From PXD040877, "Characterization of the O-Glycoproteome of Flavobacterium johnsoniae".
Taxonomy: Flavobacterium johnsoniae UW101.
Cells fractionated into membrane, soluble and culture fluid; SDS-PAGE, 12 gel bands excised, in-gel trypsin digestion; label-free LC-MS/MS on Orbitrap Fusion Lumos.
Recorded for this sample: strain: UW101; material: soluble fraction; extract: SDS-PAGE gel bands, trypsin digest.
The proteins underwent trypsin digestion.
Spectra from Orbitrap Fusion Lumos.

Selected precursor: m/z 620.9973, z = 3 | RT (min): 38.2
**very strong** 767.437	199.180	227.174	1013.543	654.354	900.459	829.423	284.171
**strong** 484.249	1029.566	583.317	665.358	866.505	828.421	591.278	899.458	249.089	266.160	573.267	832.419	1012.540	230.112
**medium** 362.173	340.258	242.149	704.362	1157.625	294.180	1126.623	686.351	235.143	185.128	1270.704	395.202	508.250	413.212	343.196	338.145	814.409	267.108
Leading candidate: M[Oxidation]TITQLQYVLAVAEHK
Confidence: very high, 99%
Modifications: oxidation on M1 | Elemental formula: C83H137N21O25S | Precursor mass error: -6.1 ppm | Share of listed intensity explained: 56% | Backbone bonds with an ion: 12 of 15 | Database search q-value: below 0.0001 | Taxon: Flavobacterium johnsoniae | Stretches of unproven order: M1-T2, T4-Q5, H15-K16
Explained peaks:
185.128 int LA
230.112 int TQ
242.149 int QL
249.089 b2
266.160 y2-H2O
267.108 int EH
284.171 y2
338.145 int AEH
343.196 int ITQ
362.173 b3
395.202 y3-H2O
413.212 y3
484.249 y4
573.267 b5-H2O
583.317 y5
591.278 b5
654.354 y6
686.351 b6-H2O
704.362 b6
767.437 y7
814.409 b7-H2O
832.419 b7
866.505 y8
1012.540 y9-NH3
1029.566 y9
1157.625 y10
1270.704 y11
Another precursor seems to contribute: ILLAYGGGSIFK [z=2] - b2 227.174, y2 294.180, b3 340.258, y7 665.358, y8 828.421, y9 899.458